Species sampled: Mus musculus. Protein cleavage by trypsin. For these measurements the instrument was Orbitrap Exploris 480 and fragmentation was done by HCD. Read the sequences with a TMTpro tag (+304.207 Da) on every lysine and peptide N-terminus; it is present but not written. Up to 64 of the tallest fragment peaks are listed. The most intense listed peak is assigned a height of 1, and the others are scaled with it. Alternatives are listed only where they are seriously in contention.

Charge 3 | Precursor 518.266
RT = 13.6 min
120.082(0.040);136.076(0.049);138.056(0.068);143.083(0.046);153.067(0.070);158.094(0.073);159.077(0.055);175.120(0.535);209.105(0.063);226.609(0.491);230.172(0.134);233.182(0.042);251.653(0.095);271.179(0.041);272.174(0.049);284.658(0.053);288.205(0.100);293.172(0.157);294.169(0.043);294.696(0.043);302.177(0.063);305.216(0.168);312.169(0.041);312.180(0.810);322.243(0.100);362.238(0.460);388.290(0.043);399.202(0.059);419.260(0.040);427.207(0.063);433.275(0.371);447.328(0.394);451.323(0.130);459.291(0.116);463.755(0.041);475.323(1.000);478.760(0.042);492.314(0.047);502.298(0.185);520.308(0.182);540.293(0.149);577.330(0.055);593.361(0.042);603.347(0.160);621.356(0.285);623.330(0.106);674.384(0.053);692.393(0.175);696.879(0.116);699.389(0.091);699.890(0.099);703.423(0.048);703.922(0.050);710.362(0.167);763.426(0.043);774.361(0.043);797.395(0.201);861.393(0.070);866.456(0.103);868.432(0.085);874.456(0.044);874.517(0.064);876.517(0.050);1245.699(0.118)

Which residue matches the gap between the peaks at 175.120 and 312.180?
Taking the difference yields 137.060, in agreement with histidine (H), residue mass 137.059.

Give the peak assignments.
175.120 y(1)+ | 312.180 y(2)+ | 427.207 y(3)+ | 540.293 y(4)+ | 774.361 y(6)+ | 861.393 y(7)+ | 433.275 b(1)+ | 520.308 b(2)+ | 621.356 b(3)+ | 692.393 b(4)+ | 866.456 b(6)+ | 158.094 y(1)-NH3+ | 294.169 y(2)-H2O+ | 623.330 y(5)-CH4SO+ | 710.362 y(6)-CH4SO+ | 797.395 y(7)-CH4SO+ | 868.432 y(8)-CH4SO+ | 502.298 b(2)-H2O+ | 603.347 b(3)-H2O+ | 674.384 b(4)-H2O+ | 492.314 a(2)+ | 593.361 a(3)+ | 305.216 whole tag

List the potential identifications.
QSTASSM(+15.99)LDHR
Confidence: confident

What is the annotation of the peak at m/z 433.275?
At m/z 433.275 the ion is b(1)+, which denotes the first residue (Q), charge 1+.

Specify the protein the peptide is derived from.
Amyloid-beta A4 precursor protein-binding family A member 2 (Apba2, P98084), residues 7 to 17.

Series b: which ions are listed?
b1, b2, b3, b4 and b6.